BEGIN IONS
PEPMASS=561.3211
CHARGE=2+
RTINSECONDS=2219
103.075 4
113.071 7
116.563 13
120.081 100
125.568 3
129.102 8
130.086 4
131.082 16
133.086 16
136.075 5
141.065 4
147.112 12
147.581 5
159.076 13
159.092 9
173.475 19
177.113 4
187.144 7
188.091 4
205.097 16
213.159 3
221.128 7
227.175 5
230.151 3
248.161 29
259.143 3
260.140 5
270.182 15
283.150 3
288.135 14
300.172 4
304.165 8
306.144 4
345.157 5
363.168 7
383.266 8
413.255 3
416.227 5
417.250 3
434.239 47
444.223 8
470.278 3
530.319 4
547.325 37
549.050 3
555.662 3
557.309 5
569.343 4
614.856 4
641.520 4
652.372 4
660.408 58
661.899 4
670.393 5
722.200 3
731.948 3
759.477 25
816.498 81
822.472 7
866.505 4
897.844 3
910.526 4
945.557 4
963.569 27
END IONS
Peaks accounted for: 147.112: y1 +K | 248.161: y2 +T | 434.239: y3 +W | 547.325: y4 +L | 660.408: y5 +L | 759.477: y6 +V | 816.498: y7 +G | 963.569: y8 +F | 159.076: b2 +GT | 306.144: b3 +F | 363.168: b4 +G | 129.102: y1-H2O | 130.086: y1-NH3 | 230.151: y2-H2O | 416.227: y3-H2O | 945.557: y8-H2O | 141.065: b2-H2O | 288.135: b3-H2O | 345.157: b4-H2O | 444.223: b5-H2O | 557.309: b6-H2O | 670.393: b7-H2O | 131.082: a2 | 205.097: internal FG | 213.159: internal VL | 227.175: internal LL | 270.182: internal GVL | 300.172: internal LW | 304.165: internal FGV | 383.266: internal GVLL | 413.255: internal LLW | 417.250: internal FGVL | 120.081: immonium F | 159.092: immonium W
Proposed peptide: GTFGVLLWTK (99%)
Formula: C55H84N12O13
Cleavages seen: 8 of 9
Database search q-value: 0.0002
Order not shown by the fragments: G1-T2

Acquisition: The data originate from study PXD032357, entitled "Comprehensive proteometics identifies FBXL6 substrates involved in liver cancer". Sample organism: Mus musculus. The sample: material: liver tissue; health: tumour-adjacent tissue. The digest was prepared with trypsin. The spectra come from Orbitrap Fusion, and fragmentation was by HCD.